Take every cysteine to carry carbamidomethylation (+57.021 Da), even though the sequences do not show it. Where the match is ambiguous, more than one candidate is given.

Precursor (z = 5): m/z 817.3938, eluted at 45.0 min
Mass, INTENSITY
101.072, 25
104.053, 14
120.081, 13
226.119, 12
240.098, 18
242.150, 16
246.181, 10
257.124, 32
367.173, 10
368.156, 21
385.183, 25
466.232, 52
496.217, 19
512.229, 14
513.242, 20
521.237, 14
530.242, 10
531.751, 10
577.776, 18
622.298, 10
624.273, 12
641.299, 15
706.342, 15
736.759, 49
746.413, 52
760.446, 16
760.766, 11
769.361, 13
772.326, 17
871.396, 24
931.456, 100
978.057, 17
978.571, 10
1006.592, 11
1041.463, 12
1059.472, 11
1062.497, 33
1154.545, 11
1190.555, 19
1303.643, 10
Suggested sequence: TQHEEFVTSLAQQQQQQQQQQQQLQMPQMEAEVK (prob. 90%)
PTMs: none | Precursor mass error: +2.6 ppm | Share of listed intensity explained: 71% | Bonds covered: 12 of 33 | Observed mass: 4081.933 Da | Order not fixed by the main ion series: T1-H3, E5-F6, T8-S9, L10-A11, P27-Q28, M29-E32, V33-K34
Interpreted peaks: 246.181 y2+, 706.342 y6+, 931.456 y8+, 466.232 y8++, 1062.497 y9+, 531.751 y9++, 1190.555 y10+, 1303.643 y11+, 367.173 b3+, 496.217 b4+, 772.326 b6+, 871.396 b7+, 1059.472 b9+, 530.242 b9++, 622.298 b11++, 240.098 b4-NH3++, 1041.463 b9-H2O+, 521.237 b9-H2O++, 1154.545 b10-H2O+, 577.776 b10-H2O++, 226.119 PQ internal, 242.150 QL internal, 257.124 QQ internal, 385.183 QQQ internal, 513.242 QQQQ internal, 101.072 imm Q, 104.053 imm M, 120.081 imm F

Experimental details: Sample from Homo sapiens. Recorded for this sample: strain: HEK293T; medium: DMEM with 10% fetal calf serum and 2 mM glutamine; method: Q Exactive, HCD, label-free. The protease used was trypsin. How were the ions fragmented? By HCD.